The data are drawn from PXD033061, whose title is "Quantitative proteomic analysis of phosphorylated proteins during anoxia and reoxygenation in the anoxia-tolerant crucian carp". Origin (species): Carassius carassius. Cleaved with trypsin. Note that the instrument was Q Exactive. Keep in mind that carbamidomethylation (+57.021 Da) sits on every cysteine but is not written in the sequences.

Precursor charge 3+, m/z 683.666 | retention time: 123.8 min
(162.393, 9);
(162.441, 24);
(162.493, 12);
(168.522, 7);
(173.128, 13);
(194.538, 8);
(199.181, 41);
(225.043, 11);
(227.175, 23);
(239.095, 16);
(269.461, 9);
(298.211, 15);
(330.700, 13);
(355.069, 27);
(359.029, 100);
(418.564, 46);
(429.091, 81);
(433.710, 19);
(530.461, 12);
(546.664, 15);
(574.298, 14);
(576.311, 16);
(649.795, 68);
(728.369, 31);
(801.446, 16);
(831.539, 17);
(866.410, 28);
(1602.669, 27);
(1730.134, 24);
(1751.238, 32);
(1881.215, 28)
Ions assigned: 574.298 y_5; 728.369 y_7; 227.175 b_2; 298.211 b_3; 199.181 a_2
Best hit: ILAVDLIQGACS[+79.9663]PGSSQPR - 60%
Precursor neutral mass: 2047.976 Da